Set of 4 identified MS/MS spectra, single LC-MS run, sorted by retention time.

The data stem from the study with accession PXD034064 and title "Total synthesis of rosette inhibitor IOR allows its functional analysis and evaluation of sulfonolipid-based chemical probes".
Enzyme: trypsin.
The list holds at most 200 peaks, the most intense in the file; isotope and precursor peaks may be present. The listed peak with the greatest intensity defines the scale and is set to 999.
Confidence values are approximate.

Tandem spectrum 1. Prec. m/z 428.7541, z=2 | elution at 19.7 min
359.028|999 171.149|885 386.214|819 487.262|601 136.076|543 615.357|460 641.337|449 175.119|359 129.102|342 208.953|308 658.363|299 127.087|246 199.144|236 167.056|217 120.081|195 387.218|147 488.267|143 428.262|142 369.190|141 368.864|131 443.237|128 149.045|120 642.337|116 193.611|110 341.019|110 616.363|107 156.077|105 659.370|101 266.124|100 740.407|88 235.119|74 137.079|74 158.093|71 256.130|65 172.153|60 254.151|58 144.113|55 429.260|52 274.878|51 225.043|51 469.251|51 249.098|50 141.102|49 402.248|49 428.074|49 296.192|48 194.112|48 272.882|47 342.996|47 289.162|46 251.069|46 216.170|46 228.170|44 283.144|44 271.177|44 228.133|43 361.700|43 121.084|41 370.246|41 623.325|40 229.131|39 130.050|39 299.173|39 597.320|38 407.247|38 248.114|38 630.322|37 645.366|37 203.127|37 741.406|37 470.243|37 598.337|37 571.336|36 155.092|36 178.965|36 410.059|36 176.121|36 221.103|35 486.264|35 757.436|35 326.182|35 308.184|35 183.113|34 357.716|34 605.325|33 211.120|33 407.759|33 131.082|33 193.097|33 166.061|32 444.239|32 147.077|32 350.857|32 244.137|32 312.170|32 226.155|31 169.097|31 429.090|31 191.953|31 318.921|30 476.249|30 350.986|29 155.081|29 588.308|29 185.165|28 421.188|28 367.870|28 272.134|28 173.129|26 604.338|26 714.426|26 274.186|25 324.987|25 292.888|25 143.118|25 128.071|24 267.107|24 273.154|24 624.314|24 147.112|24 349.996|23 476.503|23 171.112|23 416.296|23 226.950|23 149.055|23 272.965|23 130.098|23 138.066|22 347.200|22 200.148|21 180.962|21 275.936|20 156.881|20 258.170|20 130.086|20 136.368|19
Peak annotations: 175.119 -> y1 | 289.162 -> y3 | 386.214 -> y4 | 193.611 -> y4++ | 487.262 -> y5 | 244.137 -> y5++ | 658.363 -> y6 | 757.436 -> y7 | 199.144 -> b2 | 370.246 -> b3 | 158.093 -> y1-NH3 | 272.134 -> y3-NH3 | 369.190 -> y4-NH3 | 469.251 -> y5-H2O | 641.337 -> y6-NH3 | 740.407 -> y7-NH3 | 171.149 -> a2 | 256.130 -> internal-TPG | 172.153 -> a2 iso1 | 176.121 -> y1 iso1 | 194.112 -> y4++ iso1 | 200.148 -> b2 iso1 | 387.218 -> y4 iso1 | 488.267 -> y5 iso1 | 642.337 -> y6-NH3 iso1 | 659.370 -> y6 iso1 | 741.406 -> y7-NH3 iso1
Peptide: VVK(+43.01)TPGGR
Confidence in the match: fairly high, 85%
Not ruled out: another sequence or form [very low, 15%]

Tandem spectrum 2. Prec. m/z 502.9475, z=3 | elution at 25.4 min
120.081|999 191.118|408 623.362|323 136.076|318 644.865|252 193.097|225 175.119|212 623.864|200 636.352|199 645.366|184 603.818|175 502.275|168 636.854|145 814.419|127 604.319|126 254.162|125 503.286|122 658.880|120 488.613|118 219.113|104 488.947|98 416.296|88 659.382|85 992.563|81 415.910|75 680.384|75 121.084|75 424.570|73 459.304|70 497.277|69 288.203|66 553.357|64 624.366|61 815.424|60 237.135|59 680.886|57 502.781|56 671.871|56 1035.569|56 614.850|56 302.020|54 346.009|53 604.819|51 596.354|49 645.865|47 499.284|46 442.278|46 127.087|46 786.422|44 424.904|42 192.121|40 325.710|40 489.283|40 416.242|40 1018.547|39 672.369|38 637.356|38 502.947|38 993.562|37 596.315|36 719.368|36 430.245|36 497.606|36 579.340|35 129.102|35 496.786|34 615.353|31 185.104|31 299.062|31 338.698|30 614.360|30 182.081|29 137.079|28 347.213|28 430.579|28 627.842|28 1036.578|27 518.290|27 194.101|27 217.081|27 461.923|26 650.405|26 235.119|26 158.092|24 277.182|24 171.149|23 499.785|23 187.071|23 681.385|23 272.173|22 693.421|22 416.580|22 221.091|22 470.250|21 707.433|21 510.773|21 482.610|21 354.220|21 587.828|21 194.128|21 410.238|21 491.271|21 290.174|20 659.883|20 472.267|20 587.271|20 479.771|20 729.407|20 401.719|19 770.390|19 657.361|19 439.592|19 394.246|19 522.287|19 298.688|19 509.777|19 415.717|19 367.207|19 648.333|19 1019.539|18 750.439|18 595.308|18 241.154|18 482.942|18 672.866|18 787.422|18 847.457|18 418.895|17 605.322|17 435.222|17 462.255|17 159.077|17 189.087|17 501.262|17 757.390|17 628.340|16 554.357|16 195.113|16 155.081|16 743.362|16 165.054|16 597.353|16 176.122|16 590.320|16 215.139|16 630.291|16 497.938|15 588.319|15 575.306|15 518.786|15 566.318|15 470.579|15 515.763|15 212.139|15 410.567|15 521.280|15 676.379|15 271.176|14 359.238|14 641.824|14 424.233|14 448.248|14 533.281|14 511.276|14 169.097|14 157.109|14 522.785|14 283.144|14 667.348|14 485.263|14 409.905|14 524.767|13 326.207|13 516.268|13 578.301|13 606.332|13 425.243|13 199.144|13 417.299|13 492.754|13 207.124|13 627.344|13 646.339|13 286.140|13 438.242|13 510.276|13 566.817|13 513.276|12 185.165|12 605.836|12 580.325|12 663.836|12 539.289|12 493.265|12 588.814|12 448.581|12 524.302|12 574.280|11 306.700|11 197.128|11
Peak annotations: 175.119 -> y1 | 288.203 -> y2 | 459.304 -> y3 | 298.688 -> y4++ | 693.421 -> y5 | 347.213 -> y5++ | 750.439 -> y6 | 1035.569 -> y9 | 518.290 -> y9++ | 644.865 -> y11++ | 430.245 -> y11+++ | 680.384 -> y12++ | 219.113 -> b2 | 472.267 -> b4 | 757.390 -> b7 | 814.419 -> b8 | 524.767 -> b10++ | 157.109 -> y1-H2O | 158.092 -> y1-NH3 | 271.176 -> y2-NH3 | 442.278 -> y3-NH3 | 579.340 -> y4-NH3 | 290.174 -> y4-NH3++ | 338.698 -> y5-NH3++ | 367.207 -> y6-NH3++ | 1018.547 -> y9-NH3 | 509.777 -> y9-NH3++ | 587.828 -> y10-NH3++ | 636.352 -> y11-NH3++ | 671.871 -> y12-NH3++ | 515.763 -> b10-H2O++ | 191.118 -> a2 | 729.407 -> a7 | 786.422 -> a8 | 497.277 -> p-NH3+++ | 502.947 -> p+++ | 127.087 -> internal-GP-CO | 155.081 -> internal-GP | 159.077 -> internal-TG | 169.097 -> internal-AP | 189.087 -> internal-ST | 207.124 -> internal-PH-CO | 235.119 -> internal-PH | 254.162 -> internal-PR | 286.140 -> internal-PST | 596.315 -> internal-PRPSTG | 120.081 -> F immonium | 121.084 -> F immonium iso1 | 176.122 -> y1 iso1 | 192.121 -> a2 iso1 | 430.579 -> y11+++ iso1 | 510.276 -> y9-NH3++ iso1 | 516.268 -> b10-H2O++ iso1 | 636.854 -> y11-NH3++ iso1 | 637.356 -> y11-NH3++ iso2 | 645.366 -> y11++ iso1 | 645.865 -> y11++ iso2 | 672.369 -> y12-NH3++ iso1 | 672.866 -> y12-NH3++ iso2 | 680.886 -> y12++ iso1 | 681.385 -> y12++ iso2 | 787.422 -> a8 iso1 | 815.424 -> b8 iso1 | 1036.578 -> y9 iso1
Peptide: FAPRPSTGPHK(+43.01)LR
Confidence in the match: fairly high, 85%
Not ruled out: another sequence or form [very low, 15%]

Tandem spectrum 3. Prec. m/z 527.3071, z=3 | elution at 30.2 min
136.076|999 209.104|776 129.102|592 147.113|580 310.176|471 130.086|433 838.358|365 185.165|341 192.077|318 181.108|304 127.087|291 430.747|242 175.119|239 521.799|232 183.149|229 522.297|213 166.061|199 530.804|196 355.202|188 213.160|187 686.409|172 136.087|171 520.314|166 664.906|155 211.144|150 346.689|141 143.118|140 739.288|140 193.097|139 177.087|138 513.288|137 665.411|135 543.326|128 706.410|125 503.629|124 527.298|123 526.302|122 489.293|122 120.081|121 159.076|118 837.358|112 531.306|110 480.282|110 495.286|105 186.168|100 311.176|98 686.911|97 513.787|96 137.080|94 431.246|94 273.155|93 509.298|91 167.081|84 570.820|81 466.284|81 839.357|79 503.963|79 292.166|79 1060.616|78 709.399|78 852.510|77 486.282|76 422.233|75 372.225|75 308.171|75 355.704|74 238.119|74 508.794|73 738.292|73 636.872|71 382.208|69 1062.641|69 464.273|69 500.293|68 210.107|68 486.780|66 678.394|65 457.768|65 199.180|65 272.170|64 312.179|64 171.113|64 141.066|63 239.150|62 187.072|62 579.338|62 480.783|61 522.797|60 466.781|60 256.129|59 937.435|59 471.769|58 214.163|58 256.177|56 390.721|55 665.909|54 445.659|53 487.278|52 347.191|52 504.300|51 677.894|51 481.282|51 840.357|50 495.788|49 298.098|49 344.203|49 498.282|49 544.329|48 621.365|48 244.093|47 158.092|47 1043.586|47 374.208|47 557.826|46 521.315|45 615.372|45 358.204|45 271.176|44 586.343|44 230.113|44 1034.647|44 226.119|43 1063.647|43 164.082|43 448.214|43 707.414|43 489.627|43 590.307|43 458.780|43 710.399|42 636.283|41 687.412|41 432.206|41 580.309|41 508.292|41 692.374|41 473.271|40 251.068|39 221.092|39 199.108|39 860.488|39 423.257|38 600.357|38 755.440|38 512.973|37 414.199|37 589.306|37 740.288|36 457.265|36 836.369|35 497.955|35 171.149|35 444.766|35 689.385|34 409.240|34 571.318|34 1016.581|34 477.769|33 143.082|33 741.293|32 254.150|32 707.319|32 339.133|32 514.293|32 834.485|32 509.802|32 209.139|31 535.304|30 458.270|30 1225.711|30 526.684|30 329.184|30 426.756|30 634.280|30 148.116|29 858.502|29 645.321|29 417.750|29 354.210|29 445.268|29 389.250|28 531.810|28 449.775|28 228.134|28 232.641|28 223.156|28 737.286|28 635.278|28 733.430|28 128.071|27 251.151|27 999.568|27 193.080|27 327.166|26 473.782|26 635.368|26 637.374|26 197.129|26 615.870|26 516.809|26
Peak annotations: 147.113 -> y1 | 310.176 -> y2 | 423.257 -> y3 | 520.314 -> y4 | 621.365 -> y5 | 636.872 -> y10++ | 686.409 -> y11++ | 503.629 -> y12+++ | 209.104 -> b2 | 308.171 -> b3 | 464.273 -> b4 | 232.641 -> b4++ | 689.385 -> b6 | 860.488 -> b7 | 430.747 -> b7++ | 480.282 -> b8++ | 530.804 -> b9++ | 129.102 -> y1-H2O | 130.086 -> y1-NH3 | 292.166 -> y2-H2O | 677.894 -> y11-NH3++ | 422.233 -> b7-NH3++ | 471.769 -> b8-NH3++ | 521.799 -> b9-H2O++ | 570.820 -> b10-NH3++ | 181.108 -> a2 | 171.113 -> internal-TP-CO | 183.149 -> internal-PL-CO | 199.108 -> internal-TP | 211.144 -> internal-PL | 226.119 -> internal-PQ | 256.177 -> internal-VR | 271.176 -> internal-K(+43.01)V | 372.225 -> internal-K(+43.01)VT | 374.208 -> internal-PLY | 136.076 -> Y immonium | 137.080 -> Y immonium iso1 | 148.116 -> y1 iso1 | 210.107 -> b2 iso1 | 431.246 -> b7++ iso1 | 480.783 -> b8++ iso1 | 481.282 -> b8++ iso2 | 503.963 -> y12+++ iso1 | 504.300 -> y12+++ iso2 | 521.315 -> y4 iso1 | 522.297 -> b9-H2O++ iso1 | 522.797 -> b9-H2O++ iso2 | 531.306 -> b9++ iso1 | 531.810 -> b9++ iso2 | 571.318 -> b10-NH3++ iso1 | 637.374 -> y10++ iso1 | 678.394 -> y11-NH3++ iso1 | 686.911 -> y11++ iso1 | 687.412 -> y11++ iso2
Peptide: AHVRPQK(+43.01)VTPLYK
Confidence in the match: fairly high, 85%
Not ruled out: another sequence or form [very low, 15%]

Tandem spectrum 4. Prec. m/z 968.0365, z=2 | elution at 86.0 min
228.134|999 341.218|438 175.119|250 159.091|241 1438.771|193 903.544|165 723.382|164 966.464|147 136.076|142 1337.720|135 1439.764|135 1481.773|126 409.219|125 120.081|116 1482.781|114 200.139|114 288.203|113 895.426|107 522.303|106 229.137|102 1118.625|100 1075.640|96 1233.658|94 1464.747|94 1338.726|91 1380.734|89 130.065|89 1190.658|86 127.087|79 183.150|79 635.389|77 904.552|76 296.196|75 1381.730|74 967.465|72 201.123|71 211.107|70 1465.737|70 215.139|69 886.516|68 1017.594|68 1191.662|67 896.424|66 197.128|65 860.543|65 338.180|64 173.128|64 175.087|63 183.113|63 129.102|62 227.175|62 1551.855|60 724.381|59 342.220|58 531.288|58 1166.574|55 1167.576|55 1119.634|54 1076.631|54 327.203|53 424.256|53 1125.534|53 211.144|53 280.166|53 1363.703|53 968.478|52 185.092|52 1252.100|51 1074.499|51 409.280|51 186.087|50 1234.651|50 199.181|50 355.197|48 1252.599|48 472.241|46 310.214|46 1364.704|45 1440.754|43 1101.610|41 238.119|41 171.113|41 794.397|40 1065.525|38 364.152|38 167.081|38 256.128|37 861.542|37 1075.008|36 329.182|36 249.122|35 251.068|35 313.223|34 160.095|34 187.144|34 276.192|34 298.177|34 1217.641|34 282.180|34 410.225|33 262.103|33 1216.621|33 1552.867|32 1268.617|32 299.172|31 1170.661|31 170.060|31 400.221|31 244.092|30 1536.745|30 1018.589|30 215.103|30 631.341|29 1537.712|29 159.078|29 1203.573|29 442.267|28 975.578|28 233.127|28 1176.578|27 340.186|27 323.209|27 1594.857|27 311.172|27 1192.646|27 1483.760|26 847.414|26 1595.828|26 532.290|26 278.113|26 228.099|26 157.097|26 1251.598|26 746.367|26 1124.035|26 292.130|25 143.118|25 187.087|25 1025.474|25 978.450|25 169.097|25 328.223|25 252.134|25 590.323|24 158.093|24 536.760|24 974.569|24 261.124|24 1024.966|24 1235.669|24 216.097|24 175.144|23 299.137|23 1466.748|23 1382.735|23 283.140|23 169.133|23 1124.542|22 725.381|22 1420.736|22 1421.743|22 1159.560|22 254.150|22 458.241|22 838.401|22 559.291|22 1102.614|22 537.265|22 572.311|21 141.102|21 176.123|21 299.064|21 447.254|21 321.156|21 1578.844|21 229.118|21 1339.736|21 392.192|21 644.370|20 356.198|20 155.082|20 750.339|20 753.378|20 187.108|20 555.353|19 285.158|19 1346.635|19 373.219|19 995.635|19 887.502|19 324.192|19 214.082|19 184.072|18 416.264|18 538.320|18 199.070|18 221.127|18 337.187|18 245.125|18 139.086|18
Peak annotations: 175.119 -> y1 | 338.180 -> y2 | 409.219 -> y3 | 522.303 -> y4 | 635.389 -> y5 | 903.544 -> y7 | 1118.625 -> y9 | 1233.658 -> y10 | 1380.734 -> y11 | 1481.773 -> y12 | 1594.857 -> y13 | 228.134 -> b2 | 341.218 -> b3 | 555.353 -> b5 | 158.093 -> y1-NH3 | 321.156 -> y2-NH3 | 392.192 -> y3-NH3 | 886.516 -> y7-NH3 | 1101.610 -> y9-NH3 | 1216.621 -> y10-NH3 | 1363.703 -> y11-NH3 | 1464.747 -> y12-NH3 | 211.107 -> b2-NH3 | 323.209 -> b3-H2O | 324.192 -> b3-NH3 | 538.320 -> b5-NH3 | 200.139 -> a2 | 313.223 -> a3 | 187.144 -> internal-LT-CO | 197.128 -> internal-LT-H2O | 199.181 -> internal-LL-CO | 215.139 -> internal-LT | 216.097 -> internal-TN | 221.127 -> internal-TF-CO | 227.175 -> internal-LL | 249.122 -> internal-TF | 310.214 -> internal-LLT-H2O | 328.223 -> internal-LLT | 364.152 -> internal-TFD | 442.267 -> internal-NLLT | 120.081 -> F immonium | 136.076 -> Y immonium | 176.123 -> y1 iso1 | 229.137 -> b2 iso1 | 342.220 -> b3 iso1 | 410.225 -> y3 iso1 | 904.552 -> y7 iso1 | 1102.614 -> y9-NH3 iso1 | 1119.634 -> y9 iso1 | 1364.704 -> y11-NH3 iso1 | 1381.730 -> y11 iso1 | 1382.735 -> y11 iso2 | 1482.781 -> y12 iso1
Peptide: LNLLTFDTNPK(+43.01)LLAYR
Confidence in the match: fairly high, 90%